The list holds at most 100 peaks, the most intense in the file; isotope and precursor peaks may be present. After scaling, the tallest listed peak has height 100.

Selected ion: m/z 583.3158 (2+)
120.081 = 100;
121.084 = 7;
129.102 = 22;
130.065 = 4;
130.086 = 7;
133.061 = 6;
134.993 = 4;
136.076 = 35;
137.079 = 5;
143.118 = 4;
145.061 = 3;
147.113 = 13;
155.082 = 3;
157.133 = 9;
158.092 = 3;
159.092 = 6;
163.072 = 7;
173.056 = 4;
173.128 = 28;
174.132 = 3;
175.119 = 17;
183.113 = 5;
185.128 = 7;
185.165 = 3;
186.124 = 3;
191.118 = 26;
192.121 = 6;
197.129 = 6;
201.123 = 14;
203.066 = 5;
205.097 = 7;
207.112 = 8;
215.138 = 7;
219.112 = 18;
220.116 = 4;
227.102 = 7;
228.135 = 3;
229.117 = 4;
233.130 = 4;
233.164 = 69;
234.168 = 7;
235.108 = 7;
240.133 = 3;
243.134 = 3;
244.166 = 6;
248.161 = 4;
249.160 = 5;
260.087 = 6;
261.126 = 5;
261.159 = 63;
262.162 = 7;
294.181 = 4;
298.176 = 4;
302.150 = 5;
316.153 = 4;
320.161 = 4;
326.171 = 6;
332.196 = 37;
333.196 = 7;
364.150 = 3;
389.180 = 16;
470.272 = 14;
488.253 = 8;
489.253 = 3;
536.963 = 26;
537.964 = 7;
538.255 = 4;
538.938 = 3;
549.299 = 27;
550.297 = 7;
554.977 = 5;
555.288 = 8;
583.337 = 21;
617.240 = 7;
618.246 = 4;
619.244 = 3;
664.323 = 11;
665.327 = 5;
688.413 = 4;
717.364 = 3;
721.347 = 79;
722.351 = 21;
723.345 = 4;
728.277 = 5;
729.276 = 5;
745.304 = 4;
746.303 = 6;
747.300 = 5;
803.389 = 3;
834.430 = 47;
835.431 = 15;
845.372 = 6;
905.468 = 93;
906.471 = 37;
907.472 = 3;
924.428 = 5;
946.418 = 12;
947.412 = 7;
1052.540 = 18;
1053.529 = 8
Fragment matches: 175.119 [y1 +R], 549.299 [y5], 664.323 [y6 +D], 721.347 [y7 +G], 834.430 [y8 +L], 905.468 [y9 +A], 1052.540 [y10 +F], 261.159 [b2 +IF], 332.196 [b3 +A], 158.092 [y1-NH3], 233.164 [a2], 145.061 [internal GD-CO], 157.133 [internal AL-CO], 173.056 [internal GD], 173.128 [internal SL-CO], 183.113 [internal SL-H2O], 185.128 [internal AL], 191.118 [internal FA-CO], 201.123 [internal SL], 203.066 [internal DS], 219.112 [internal FA], 260.087 [internal GDS], 120.081 [immonium F], 121.084 [immonium F M+1], 174.132 [internal SL-CO M+1], 192.121 [internal FA-CO M+1], 220.116 [internal FA M+1], 234.168 [a2 M+1], 262.162 [b2 M+1], 333.196 [b3 M+1], 665.327 [y6 M+1], 722.351 [y7 M+1], 835.431 [y8 M+1], 906.471 [y9 M+1], 907.472 [y9 M+2]
Candidates, best first:
* IFALGDSSSLR: confident
Molecular formula: C51H84N14O17; Precursor error: +2.7 ppm; Intensity explained: 65%; Cleavages seen: 7 of 10; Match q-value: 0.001; Order taken from the database: S7-L10

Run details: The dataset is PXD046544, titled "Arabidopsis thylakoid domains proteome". This one is from Arabidopsis thaliana. Conditions of this sample: strain: Col-0; genotype: wild type; material: thylakoid grana fraction. The peptides come from proteins digested with trypsin. Setup: Q Exactive, HCD.